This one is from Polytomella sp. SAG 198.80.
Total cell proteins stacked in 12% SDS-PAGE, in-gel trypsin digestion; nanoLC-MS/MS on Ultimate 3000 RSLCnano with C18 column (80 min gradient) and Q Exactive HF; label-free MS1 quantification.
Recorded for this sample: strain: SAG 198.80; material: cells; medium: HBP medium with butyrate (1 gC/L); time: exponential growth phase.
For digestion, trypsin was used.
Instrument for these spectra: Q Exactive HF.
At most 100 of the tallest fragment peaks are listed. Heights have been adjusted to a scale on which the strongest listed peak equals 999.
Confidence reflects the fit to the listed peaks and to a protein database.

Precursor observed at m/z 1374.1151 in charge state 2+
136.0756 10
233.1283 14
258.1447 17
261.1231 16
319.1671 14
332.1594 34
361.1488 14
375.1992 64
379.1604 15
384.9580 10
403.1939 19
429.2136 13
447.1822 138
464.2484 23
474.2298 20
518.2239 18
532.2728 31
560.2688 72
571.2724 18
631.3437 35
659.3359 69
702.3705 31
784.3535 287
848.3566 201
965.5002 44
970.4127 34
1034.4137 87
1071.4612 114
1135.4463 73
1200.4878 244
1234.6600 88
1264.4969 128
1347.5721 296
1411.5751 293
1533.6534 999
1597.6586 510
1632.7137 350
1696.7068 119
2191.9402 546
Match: GLSYAPYADLVWFETGEPNM[Oxidation]DEAR
Certainty: 0.90
Elemental formula: C123H175N29O41S | Monoisotopic mass: 2746.2221 Da | Precursor mass error: -2.3 ppm | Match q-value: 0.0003 | Measured neutral mass: 2746.216 Da | Order not fixed by the main ion series: G1-S3, Y4-L10, G16-E17, P18-D21, E22-R24
Fragment assignments: y13-CH4SO = 1533.6534; y13 = 1597.6586; y14-CH4SO = 1632.7137; y12-CH4SO = 1347.5721; y12 = 1411.5751; y7-CH4SO = 784.3535; y7 = 848.3566; y11 = 1264.4969; y14 = 1696.7068; y18-NH3^2 = 1071.4612; y9 = 1034.4137; y10 = 1135.4463; internal-PYADL = 560.2688; internal-PYADLV = 659.3359; y3 = 375.1992; y9-CH4SO = 970.4127; internal-YAP = 332.1594; b5-H2O = 474.2298; b4-H2O = 403.1939; b3 = 258.1447; immonium Y = 136.0756